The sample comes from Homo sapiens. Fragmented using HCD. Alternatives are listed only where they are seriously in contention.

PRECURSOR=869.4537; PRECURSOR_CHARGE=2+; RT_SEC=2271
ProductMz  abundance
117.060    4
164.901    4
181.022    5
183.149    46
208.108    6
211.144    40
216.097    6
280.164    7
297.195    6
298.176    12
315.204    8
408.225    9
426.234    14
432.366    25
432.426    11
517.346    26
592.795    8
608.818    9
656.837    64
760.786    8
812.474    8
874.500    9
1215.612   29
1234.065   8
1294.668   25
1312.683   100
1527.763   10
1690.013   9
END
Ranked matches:
1) PLSQPPEDELDRLTK, probability 90%
Modified residues: none; Chemical formula: C75H124N20O27; Calculated mass: 1736.8945 Da; Protein: Thyroid receptor-interacting protein 6 (TRIP6, Q15654); Species: Homo sapiens; Measured neutral mass: 1736.893 Da; Residues whose order the peaks leave open: P1-L2, P6-D8, E9-D11, R12-K15
Ion assignments:
183.149: a2+
211.144: b2+
216.097: internal SQ
280.164: b3-H2O+
298.176: b3+
408.225: b4-H2O+
426.234: b4+
517.346: y4+
656.837: y11++
874.500: y7+
1215.612: y10+
1294.668: y11-H2O+
1312.683: y11+
1527.763: y13+